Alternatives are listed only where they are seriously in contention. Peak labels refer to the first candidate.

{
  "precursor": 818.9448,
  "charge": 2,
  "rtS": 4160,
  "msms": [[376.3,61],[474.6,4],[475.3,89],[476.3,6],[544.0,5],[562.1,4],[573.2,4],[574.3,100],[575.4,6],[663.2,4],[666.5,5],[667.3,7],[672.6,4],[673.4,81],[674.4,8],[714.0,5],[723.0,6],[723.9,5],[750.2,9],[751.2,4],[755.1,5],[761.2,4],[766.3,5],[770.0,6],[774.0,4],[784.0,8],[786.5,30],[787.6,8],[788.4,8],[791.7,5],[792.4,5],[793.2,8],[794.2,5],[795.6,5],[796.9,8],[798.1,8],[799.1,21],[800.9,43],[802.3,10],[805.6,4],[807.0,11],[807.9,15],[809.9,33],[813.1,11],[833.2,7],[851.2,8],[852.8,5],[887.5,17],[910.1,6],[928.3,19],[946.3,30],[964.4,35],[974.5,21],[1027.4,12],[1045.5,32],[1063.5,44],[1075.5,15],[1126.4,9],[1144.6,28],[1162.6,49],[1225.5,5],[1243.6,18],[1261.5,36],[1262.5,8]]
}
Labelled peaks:
376.3 → y(1)
475.3 → y(2)
476.3 → y(2) M+1
544.0 → b(5)-H2O
562.1 → b(5)
574.3 → y(3)
575.4 → y(3) M+1
663.2 → b(6)
673.4 → y(4)
674.4 → y(4) M+1
750.2 → b(7)
751.2 → b(7) M+1
786.5 → y(5)
787.6 → y(5) M+1
809.9 → precursor-H2O(2+)
833.2 → b(8)-H2O
851.2 → b(8)
887.5 → y(6)
946.3 → b(9)-H2O
964.4 → b(9)
974.5 → y(7)
1045.5 → b(10)-H2O
1063.5 → b(10)
1075.5 → y(8)
1144.6 → b(11)-H2O
1162.6 → b(11)
1243.6 → b(12)-H2O
1261.5 → b(12)
1262.5 → b(12) M+1
Best match: TEDSETSTLVVVK(tmt) (confidence 0.99)
Mods: a TMT 6/10/11-plex tag on K13
Chemical formula: C67[13C]4H122N15[15N]O27
Theoretical neutral mass: 1635.8770 Da
Protein: Prolyl endopeptidase-like (Prepl, Q8C167)
Protein positions: 174-186
Species: Mus musculus
Measured neutral mass: 1635.875 Da
Residues whose order the peaks leave open: T1-E5

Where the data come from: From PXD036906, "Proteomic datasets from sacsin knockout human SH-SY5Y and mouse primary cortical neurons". Taxonomy: Mus musculus. Digested with trypsin. Fragment ions were generated by CID. Low-resolution MS/MS; allow 0.5 m/z on fragment masses.